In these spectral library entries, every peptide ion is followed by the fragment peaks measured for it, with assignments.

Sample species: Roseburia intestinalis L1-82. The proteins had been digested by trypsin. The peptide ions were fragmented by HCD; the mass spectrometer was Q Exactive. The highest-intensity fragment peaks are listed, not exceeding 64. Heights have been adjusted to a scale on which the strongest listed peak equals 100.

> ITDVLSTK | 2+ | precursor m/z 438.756
m/z:69.0705, intensity:5
m/z:70.0658, intensity:7
m/z:72.0814, intensity:13, id:imm. V
m/z:74.0607, intensity:2, id:imm. T
m/z:84.0450, intensity:2
m/z:84.0813, intensity:8, id:imm. K-17
m/z:86.0970, intensity:100, id:imm. L/I
m/z:87.0558, intensity:4
m/z:88.0399, intensity:3, id:imm. D
m/z:92.1389, intensity:2
m/z:101.0172, intensity:2
m/z:110.0715, intensity:5
m/z:120.0810, intensity:18
m/z:129.1023, intensity:14, id:y1-18
m/z:130.0864, intensity:2, id:y1-17
m/z:136.0757, intensity:5
m/z:142.1227, intensity:6
m/z:147.1127, intensity:5, id:y1
m/z:156.0768, intensity:2
m/z:157.1336, intensity:2
m/z:159.0918, intensity:2
m/z:175.1191, intensity:2
m/z:187.1440, intensity:14, id:a2
m/z:193.0973, intensity:3
m/z:197.1281, intensity:1, id:b2-18
m/z:201.1236, intensity:2, id:int(LS)
m/z:215.1026, intensity:3, id:int(DV)
m/z:215.1391, intensity:5, id:b2
m/z:219.1491, intensity:2
m/z:233.1647, intensity:2
m/z:235.1437, intensity:3
m/z:239.1138, intensity:2
m/z:244.1658, intensity:2
m/z:248.0849, intensity:6
m/z:248.1607, intensity:4, id:y2
m/z:266.1609, intensity:2
m/z:276.0805, intensity:2
m/z:280.1767, intensity:2
m/z:301.1868, intensity:2
m/z:316.1496, intensity:3, id:int(TDV)
m/z:328.1864, intensity:2, id:int(DVL)
m/z:335.1922, intensity:9, id:y3
m/z:347.1175, intensity:2
m/z:448.2775, intensity:4, id:y4
m/z:547.3445, intensity:4, id:y5
m/z:564.3143, intensity:2
m/z:662.3718, intensity:9, id:y6
m/z:763.4199, intensity:9, id:y7
Assignment confidence: 0.99

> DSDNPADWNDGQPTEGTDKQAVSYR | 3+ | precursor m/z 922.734
m/z:202.0822, intensity:8, id:int(DN-28)
m/z:203.0660, intensity:35, id:b2
m/z:230.0768, intensity:30, id:int(DN)
m/z:284.1237, intensity:69, id:int(PAD)
m/z:300.0821, intensity:42, id:b3-18
m/z:302.1128, intensity:8, id:int(DW)
m/z:304.1241, intensity:9
m/z:310.1390, intensity:8
m/z:317.1087, intensity:7, id:int(SDN)
m/z:318.0927, intensity:32, id:b3
m/z:327.0933, intensity:8
m/z:338.1818, intensity:7, id:y2
m/z:361.1859, intensity:12
m/z:369.1029, intensity:12
m/z:387.1143, intensity:21
m/z:398.1655, intensity:8, id:int(DNPA)
m/z:414.1263, intensity:14, id:b4-18
m/z:415.1081, intensity:14, id:b4-17
m/z:415.1571, intensity:11, id:int(NDGQ)
m/z:425.2135, intensity:48, id:y3
m/z:432.1356, intensity:35, id:b4
m/z:442.2075, intensity:11
m/z:512.1617, intensity:17, id:b5-17
m/z:524.2823, intensity:18, id:y4
m/z:562.7861, intensity:11, id:y10^2
m/z:583.1973, intensity:20, id:b6-17
m/z:595.3192, intensity:29, id:y5
m/z:600.2254, intensity:12, id:b6
m/z:601.2410, intensity:10, id:int(PTEGTD)
m/z:627.3086, intensity:7, id:y11^2
m/z:698.2311, intensity:9, id:b7-17
m/z:699.2767, intensity:15, id:int(PADWND)
m/z:715.2507, intensity:8, id:b7
m/z:723.3773, intensity:25, id:y6
m/z:726.3593, intensity:94, id:y13^2
m/z:773.3258, intensity:8
m/z:779.0215, intensity:14
m/z:781.8803, intensity:8, id:y14-17^2
m/z:802.3689, intensity:13
m/z:818.8994, intensity:29, id:y15^2
m/z:851.4750, intensity:31, id:y7
m/z:867.3250, intensity:8
m/z:867.9036, intensity:7, id:y16-17^2
m/z:876.4156, intensity:27, id:y16^2
m/z:884.3632, intensity:12
m/z:925.4240, intensity:9
m/z:933.4341, intensity:27, id:y17^2
m/z:966.4973, intensity:12, id:y8
m/z:1017.9604, intensity:10, id:y18-17^2
m/z:1026.4736, intensity:39, id:y18^2
m/z:1067.5464, intensity:10, id:y9
m/z:1075.4774, intensity:9, id:y19-17^2
m/z:1083.9869, intensity:25, id:y19^2
m/z:1119.4977, intensity:15, id:y20^2
m/z:1124.5719, intensity:38, id:y10
m/z:1159.5281, intensity:10, id:y21-17^2
m/z:1168.0300, intensity:35, id:y21^2
m/z:1253.6133, intensity:12, id:y11
m/z:1255.5874, intensity:9
m/z:1354.6523, intensity:15, id:y12
m/z:1433.6979, intensity:9, id:y13-18
m/z:1434.6908, intensity:13, id:y13-17
m/z:1451.7112, intensity:100, id:y13
m/z:1636.7856, intensity:14, id:y15
Assignment confidence: 0.99

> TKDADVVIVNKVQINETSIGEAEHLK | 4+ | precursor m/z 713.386
m/z:201.1233, intensity:9, id:int(SI)
m/z:213.1594, intensity:10, id:int(VI)
m/z:214.1183, intensity:9, id:int(VN)
m/z:214.1546, intensity:7
m/z:216.0975, intensity:6, id:int(NE-28)
m/z:226.1183, intensity:12
m/z:228.1339, intensity:12, id:int(VQ)
m/z:229.1178, intensity:5
m/z:230.1498, intensity:15, id:b2
m/z:240.1337, intensity:7
m/z:243.1448, intensity:11, id:int(NK)
m/z:244.0924, intensity:11, id:int(NE)
m/z:249.1593, intensity:6
m/z:251.1500, intensity:8, id:int(HL)
m/z:260.1963, intensity:7, id:y2
m/z:285.1549, intensity:12
m/z:302.0979, intensity:22, id:int(DAD)
m/z:304.1612, intensity:6
m/z:327.1302, intensity:5
m/z:345.1762, intensity:5, id:b3
m/z:392.2030, intensity:10, id:y7^2
m/z:397.2553, intensity:19, id:y3
m/z:401.1663, intensity:14, id:int(DADV)
m/z:403.2296, intensity:8
m/z:416.2123, intensity:7, id:b4
m/z:448.7452, intensity:7, id:y8^2
m/z:485.2352, intensity:5, id:int(QINE)
m/z:500.2364, intensity:11
m/z:524.2094, intensity:11
m/z:526.2977, intensity:8, id:y4
m/z:531.2406, intensity:11, id:b5
m/z:583.3557, intensity:6
m/z:587.2756, intensity:5
m/z:597.3350, intensity:20, id:y5
m/z:609.3004, intensity:6
m/z:612.2980, intensity:8, id:b6-18
m/z:612.3808, intensity:10
m/z:630.3090, intensity:33, id:b6
m/z:637.2932, intensity:16
m/z:682.4230, intensity:8
m/z:697.3973, intensity:5
m/z:704.3899, intensity:10
m/z:705.9007, intensity:8, id:b13^2
m/z:726.3787, intensity:12, id:y6
m/z:729.3777, intensity:47, id:b7
m/z:765.3865, intensity:6, id:y7-18
m/z:772.4131, intensity:8
m/z:783.3984, intensity:100, id:y7
m/z:819.4600, intensity:5, id:b15^2
m/z:842.4617, intensity:24, id:b8
m/z:848.3555, intensity:15
m/z:881.4714, intensity:6
m/z:896.4828, intensity:24, id:y8
m/z:925.5092, intensity:7, id:b17-18^2
m/z:933.4982, intensity:6
m/z:935.4619, intensity:11
m/z:941.5300, intensity:8, id:b9
m/z:942.5240, intensity:8
m/z:983.5172, intensity:28, id:y9
m/z:1004.4456, intensity:18
m/z:1056.5684, intensity:6
m/z:1084.5640, intensity:14, id:y10
m/z:1151.5133, intensity:15
m/z:1253.5583, intensity:6
Assignment confidence: 0.99

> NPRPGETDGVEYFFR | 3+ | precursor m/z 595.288
m/z:129.1023, intensity:36, id:int(GV-28)
m/z:136.0757, intensity:40, id:imm. Y
m/z:143.1177, intensity:7
m/z:147.1126, intensity:7
m/z:157.0972, intensity:9, id:int(GV)
m/z:158.0922, intensity:8, id:y1-17
m/z:171.1129, intensity:5
m/z:175.1189, intensity:35, id:y1
m/z:187.1440, intensity:7
m/z:197.1284, intensity:5
m/z:201.1234, intensity:8, id:int(VE-28)
m/z:217.0817, intensity:11, id:int(TD)
m/z:226.1186, intensity:8
m/z:229.1180, intensity:8, id:int(VE)
m/z:239.0948, intensity:5
m/z:244.1288, intensity:6
m/z:244.1655, intensity:5
m/z:247.1073, intensity:8
m/z:254.1607, intensity:10, id:int(PR)
m/z:265.1183, intensity:5, id:int(EY-28)
m/z:267.1493, intensity:5
m/z:274.1033, intensity:6, id:int(TDG)
m/z:283.1437, intensity:12, id:int(YF-28)
m/z:284.1240, intensity:5, id:int(PGE)
m/z:285.0098, intensity:6
m/z:287.0069, intensity:7
m/z:288.1326, intensity:7
m/z:288.2025, intensity:11
m/z:293.1130, intensity:6, id:int(EY)
m/z:299.0615, intensity:9
m/z:305.1603, intensity:11, id:y2-17
m/z:311.1383, intensity:5, id:int(YF)
m/z:322.1873, intensity:27, id:y2
m/z:327.1665, intensity:6
m/z:351.1771, intensity:5, id:b3-17
m/z:355.0698, intensity:14
m/z:357.0669, intensity:18
m/z:368.2036, intensity:17, id:b3
m/z:452.2300, intensity:6, id:y3-17
m/z:462.7123, intensity:11, id:b9^2
m/z:469.2560, intensity:37, id:y3
m/z:475.0040, intensity:9
m/z:500.1989, intensity:6, id:int(PGETD)
m/z:563.7523, intensity:6
m/z:613.3666, intensity:6
m/z:623.3229, intensity:7, id:a6
m/z:632.3191, intensity:61, id:y4
m/z:634.2932, intensity:6, id:b6-17
m/z:651.3187, intensity:16, id:b6
m/z:743.3502, intensity:14, id:y5-18
m/z:752.3703, intensity:5, id:b7
m/z:753.3589, intensity:5
m/z:761.3608, intensity:100, id:y5
m/z:850.3705, intensity:5, id:b8-17
m/z:860.4297, intensity:8, id:y6
m/z:867.3940, intensity:17, id:b8
m/z:907.3950, intensity:9, id:b9-17
m/z:917.4527, intensity:15, id:y7
m/z:924.4165, intensity:56, id:b9
m/z:995.4892, intensity:8, id:a10
m/z:1023.4815, intensity:8, id:b10
m/z:1032.4821, intensity:5, id:y8
m/z:1033.4943, intensity:6, id:y8 13C
m/z:1152.5284, intensity:6, id:b11
Assignment confidence: 0.99